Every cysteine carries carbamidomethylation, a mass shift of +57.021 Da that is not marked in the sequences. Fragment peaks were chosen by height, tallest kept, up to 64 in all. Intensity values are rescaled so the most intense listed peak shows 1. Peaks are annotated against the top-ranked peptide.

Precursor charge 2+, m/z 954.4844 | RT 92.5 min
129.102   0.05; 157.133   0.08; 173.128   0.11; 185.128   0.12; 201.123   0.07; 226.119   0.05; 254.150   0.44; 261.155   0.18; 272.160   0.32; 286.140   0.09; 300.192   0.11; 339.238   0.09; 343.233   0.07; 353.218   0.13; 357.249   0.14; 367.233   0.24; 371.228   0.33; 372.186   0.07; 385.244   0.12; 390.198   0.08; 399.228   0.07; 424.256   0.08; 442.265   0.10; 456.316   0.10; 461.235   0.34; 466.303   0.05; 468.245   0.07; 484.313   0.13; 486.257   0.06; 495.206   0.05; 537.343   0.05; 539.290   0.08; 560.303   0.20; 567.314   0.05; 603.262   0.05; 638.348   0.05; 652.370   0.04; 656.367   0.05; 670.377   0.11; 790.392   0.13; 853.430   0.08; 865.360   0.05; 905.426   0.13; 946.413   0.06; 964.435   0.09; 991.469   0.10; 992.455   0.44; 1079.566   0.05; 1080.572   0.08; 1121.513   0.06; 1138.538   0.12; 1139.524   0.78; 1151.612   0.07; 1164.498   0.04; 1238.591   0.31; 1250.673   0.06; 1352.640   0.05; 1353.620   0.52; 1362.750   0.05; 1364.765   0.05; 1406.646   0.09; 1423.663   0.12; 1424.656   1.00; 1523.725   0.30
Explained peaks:
1424.656 → y13
1139.524 → y10
1353.620 → y12
992.455 → y9
254.150 → b3-H2O
461.235 → y4
371.228 → ASLV internal
272.160 → b3
1238.591 → y11
1523.725 → y14
367.233 → b4-H2O
560.303 → y5
261.155 → y2
357.249 → a4
790.392 → y7
905.426 → y8
484.313 → b5
385.244 → b4
185.128 → b2
300.192 → SLV internal
173.128 → SL-CO internal
670.377 → b7
456.316 → a5
286.140 → VAD internal
1406.646 → y13-H2O
390.198 → y3
157.133 → a2
201.123 → SL internal
372.186 → y3-H2O
1121.513 → y10-H2O
537.343 → b6-H2O
466.303 → b5-H2O
129.102 → y1-H2O
652.370 → b7-H2O
ID: IASLVADVFSN(deam)TEVAENK
Assignment confidence: firm
Close rivals: -
Modifications: deamidation on N11; Theoretical neutral mass: 1906.9524 Da; Precursor mass error: +1.0 ppm; Intensity explained: 77%; Cleavages seen: 14 of 17; From protein: NAD(P)-binding domain-containing protein (KIW84_075688, A0A9D4ZZT6); Residues: 312-329

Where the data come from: Species of origin: Lathyrus oleraceus. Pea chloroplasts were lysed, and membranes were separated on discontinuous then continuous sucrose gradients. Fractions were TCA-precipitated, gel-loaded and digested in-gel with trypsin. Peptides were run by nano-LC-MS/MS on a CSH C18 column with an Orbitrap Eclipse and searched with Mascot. Sample details: material: chloroplast membrane fraction; extract: sucrose gradient membrane fraction, in-gel tryptic digest. Cleaved with trypsin. MS instrument: Orbitrap Eclipse.